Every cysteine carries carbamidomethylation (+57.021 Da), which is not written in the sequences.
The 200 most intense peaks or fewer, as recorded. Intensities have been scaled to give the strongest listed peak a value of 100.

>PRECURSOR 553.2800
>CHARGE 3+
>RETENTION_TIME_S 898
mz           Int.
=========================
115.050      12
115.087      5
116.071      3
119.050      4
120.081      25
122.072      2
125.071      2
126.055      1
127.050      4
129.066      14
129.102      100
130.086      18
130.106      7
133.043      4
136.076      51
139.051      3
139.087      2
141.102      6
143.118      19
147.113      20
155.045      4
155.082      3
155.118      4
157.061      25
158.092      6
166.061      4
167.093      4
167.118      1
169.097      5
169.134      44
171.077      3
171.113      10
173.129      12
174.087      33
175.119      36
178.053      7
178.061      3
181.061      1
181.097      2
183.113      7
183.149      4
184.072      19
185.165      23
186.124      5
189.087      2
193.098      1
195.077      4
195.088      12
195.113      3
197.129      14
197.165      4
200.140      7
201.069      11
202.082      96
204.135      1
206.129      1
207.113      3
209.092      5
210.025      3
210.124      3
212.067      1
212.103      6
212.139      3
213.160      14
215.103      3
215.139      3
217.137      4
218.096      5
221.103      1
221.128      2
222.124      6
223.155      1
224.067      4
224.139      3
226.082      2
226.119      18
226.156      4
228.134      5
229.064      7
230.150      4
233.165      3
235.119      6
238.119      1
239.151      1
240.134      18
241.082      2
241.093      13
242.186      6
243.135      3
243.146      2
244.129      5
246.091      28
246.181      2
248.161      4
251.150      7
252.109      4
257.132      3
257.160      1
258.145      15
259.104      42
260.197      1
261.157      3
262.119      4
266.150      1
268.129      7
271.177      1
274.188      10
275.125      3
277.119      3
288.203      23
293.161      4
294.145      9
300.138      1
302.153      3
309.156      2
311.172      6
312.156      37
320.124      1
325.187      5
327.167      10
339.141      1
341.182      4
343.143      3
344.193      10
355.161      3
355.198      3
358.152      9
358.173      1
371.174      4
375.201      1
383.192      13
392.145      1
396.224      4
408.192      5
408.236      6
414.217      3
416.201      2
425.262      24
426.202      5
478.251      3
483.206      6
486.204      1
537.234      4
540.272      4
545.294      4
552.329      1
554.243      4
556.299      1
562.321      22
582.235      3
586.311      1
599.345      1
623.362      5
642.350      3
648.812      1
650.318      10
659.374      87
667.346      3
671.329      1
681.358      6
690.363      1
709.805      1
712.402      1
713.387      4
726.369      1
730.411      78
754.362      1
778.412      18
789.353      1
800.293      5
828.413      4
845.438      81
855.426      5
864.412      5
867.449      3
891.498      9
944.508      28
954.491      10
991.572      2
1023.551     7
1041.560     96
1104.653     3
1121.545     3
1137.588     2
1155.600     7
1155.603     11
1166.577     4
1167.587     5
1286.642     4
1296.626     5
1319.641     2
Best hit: NSGIMNPVDAPHHLR - 99%
Calculated monoisotopic mass: 1656.8155 Da
Precursor mass error: +1.6 ppm
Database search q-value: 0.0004
Protein: RNA methyltransferase, putative (PF3D7_1432500, Q8ILD7)
Taxon: Plasmodium falciparum
Measured neutral mass: 1656.818 Da
Residues whose order the peaks leave open: N1-S2
Annotated peaks:
175.119 → y1
288.203 → y2
425.262 → y3
562.321 → y4
659.374 → y5
730.411 → y6
845.438 → y7
944.508 → y8
1041.560 → y9
1155.603 → y10
1286.642 → y11
202.082 → b2
259.104 → b3
158.092 → y1-NH3
271.177 → y2-NH3
408.236 → y3-NH3
545.294 → y4-NH3
642.350 → y5-NH3
713.387 → y6-NH3
828.413 → y7-NH3
414.217 → y7-H2O 2+
1023.551 → y9-H2O
1137.588 → y10-H2O
184.072 → b2-H2O
241.093 → b3-H2O
355.161 → b4-NH3
486.204 → b5-NH3
174.087 → a2
141.102 → int. AP-CO
143.118 → int. GI-CO
169.097 → int. AP
169.134 → int. PV-CO
171.113 → int. GI
197.129 → int. PV
212.103 → int. NP
215.103 → int. VD
218.096 → int. MN-CO
223.155 → int. HL-CO
235.119 → int. PH
240.134 → int. SGI-H2O
246.091 → int. MN
251.150 → int. HL
258.145 → int. SGI
275.125 → int. HH
302.153 → int. GIM
311.172 → int. NPV
312.156 → int. PVD
343.143 → int. MNP
383.192 → int. PVDA
426.202 → int. NPVD

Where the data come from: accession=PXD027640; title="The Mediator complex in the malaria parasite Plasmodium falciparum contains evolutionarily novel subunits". This sample is of Plasmodium falciparum 3D7 origin. Recorded for this sample: strain: 3D7; genotype: PfMed31 HA-tagged; treatment: bait: PfMed31-HA. The digesting enzyme was trypsin. Source instrument: Q Exactive.